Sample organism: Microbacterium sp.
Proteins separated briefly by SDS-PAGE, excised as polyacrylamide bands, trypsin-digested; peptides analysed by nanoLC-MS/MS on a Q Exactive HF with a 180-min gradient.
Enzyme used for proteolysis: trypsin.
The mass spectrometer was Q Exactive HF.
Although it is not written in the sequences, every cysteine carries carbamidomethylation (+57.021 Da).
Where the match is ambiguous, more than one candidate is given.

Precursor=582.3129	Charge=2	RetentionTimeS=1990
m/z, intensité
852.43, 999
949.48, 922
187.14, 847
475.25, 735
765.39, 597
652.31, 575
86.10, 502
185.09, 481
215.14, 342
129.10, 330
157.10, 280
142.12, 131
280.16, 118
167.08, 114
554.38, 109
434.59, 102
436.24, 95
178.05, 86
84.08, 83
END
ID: LTPSISETTSK
Estimated probability: 99%
Formula: C49H86N12O20 | Intensity explained: 93% | Cleavages seen: 5 of 10 | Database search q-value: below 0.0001 | Measured neutral mass: 1162.611 Da | Residues whose order the peaks leave open: L1-T2, S6-E7, T8-K11
Ion assignments: [(84.08, "immonium K-NH3"), (86.10, "immonium L/I"), (129.10, "y1-H2O"), (157.10, "internal-PS-CO"), (167.08, "internal-PS-H2O"), (185.09, "internal-PS"), (187.14, "a2"), (215.14, "b2"), (436.24, "y4"), (475.25, "y9^2"), (652.31, "y6"), (765.39, "y7"), (852.43, "y8"), (949.48, "y9")]